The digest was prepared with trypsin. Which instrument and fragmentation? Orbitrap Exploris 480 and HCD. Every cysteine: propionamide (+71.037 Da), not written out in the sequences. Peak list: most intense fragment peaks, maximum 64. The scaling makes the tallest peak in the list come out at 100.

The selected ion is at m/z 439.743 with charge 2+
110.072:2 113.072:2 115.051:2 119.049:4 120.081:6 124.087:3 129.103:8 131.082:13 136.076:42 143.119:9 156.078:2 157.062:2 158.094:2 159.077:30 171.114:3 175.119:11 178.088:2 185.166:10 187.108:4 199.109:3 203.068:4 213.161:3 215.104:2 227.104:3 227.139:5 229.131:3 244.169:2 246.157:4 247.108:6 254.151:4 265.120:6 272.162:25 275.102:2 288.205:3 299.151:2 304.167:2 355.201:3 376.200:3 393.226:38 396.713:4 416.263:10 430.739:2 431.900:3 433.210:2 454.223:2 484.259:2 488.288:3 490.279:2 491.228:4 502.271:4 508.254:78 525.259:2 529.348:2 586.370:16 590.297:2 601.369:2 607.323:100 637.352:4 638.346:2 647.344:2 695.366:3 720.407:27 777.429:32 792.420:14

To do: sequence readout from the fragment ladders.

The neutral mass is 877.471 Da for the 2+ precursor at m/z 439.743.

y series, read from the C-terminus, beginning at water plus a proton (19.018):
y1 175.119: +156.101 = R
y2 246.157: +71.038 = A
y3 393.226: +147.069 = F
y4 508.254: +115.028 = D
y5 607.323: +99.069 = V
y6 720.407: +113.084 = L/I
y7 777.429: +57.022 = G
Spacing between the final y ion and MH+: 101.05 = T

From a start of one proton (1.007), the b ions read from the N-terminal end:
b2 159.077: +158.070 = a gap that fits A + S, or G + T (order open)
b3 272.162: +113.085 = L/I

The match is TGLVDFAR (calculated mass 877.466 Da). The mass differences alone cannot distinguish L from I.

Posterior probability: 0.99
Fragment assignments:
* 607.323 = y5
* 508.254 = y4
* 393.226 = y3
* 777.429 = y7
* 159.077 = b2
* 720.407 = y6
* 272.162 = b3
* 131.082 = a2
* 175.119 = y1
* 185.166 = int LV-CO
* 143.119 = int GL-CO
* 120.081 = F immonium
* 187.108 = int VD-CO
* 246.157 = y2
* 491.228 = y4-NH3
* 254.151 = b3-H2O
* 171.114 = int GL
* 229.131 = y2-NH3
* 213.161 = int LV
* 376.200 = y3-NH3
* 430.739 = prec-H2O++
* 433.210 = int VDFA
* 590.297 = y5-NH3
* 158.094 = y1-NH3
* 215.104 = int VD
* 244.169 = a3
* 304.167 = y5++